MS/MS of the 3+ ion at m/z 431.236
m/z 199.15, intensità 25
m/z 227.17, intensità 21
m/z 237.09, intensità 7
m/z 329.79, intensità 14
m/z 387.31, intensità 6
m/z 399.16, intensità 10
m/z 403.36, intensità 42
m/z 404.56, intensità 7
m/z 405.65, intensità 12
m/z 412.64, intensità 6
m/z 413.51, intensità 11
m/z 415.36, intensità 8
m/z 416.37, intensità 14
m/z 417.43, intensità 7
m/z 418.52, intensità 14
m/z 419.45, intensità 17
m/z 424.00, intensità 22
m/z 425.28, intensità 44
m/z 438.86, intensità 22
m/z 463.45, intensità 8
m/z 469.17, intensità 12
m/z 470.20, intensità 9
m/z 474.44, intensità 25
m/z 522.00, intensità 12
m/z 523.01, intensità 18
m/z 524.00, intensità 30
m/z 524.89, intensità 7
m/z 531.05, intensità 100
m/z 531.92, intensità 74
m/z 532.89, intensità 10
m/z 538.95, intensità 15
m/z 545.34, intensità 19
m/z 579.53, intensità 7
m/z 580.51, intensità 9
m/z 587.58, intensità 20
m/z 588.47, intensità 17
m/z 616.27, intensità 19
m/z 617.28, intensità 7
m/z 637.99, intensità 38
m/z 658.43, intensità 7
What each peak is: 199.15 = b2-NH3; 329.79 = y5++; 403.36 = y6++; 416.37 = y3; 425.28 = precursor-H2O+++; 438.86 = y7++ or b8++; 474.44 = y8++; 538.95 = y9++; 545.34 = y4; 658.43 = y5
Assignment: QSEAAFLEIKR
Probability: 99%
Mods: none; Elemental formula: C57H94N16O18; Calculated monoisotopic mass: 1290.6932 Da; Explained intensity: 29%; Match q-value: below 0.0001

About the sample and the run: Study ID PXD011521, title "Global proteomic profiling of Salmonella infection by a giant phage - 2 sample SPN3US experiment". The protease here was trypsin. Measured on LTQ Orbitrap Velos. MS2 resolution: low (0.5 m/z tolerance).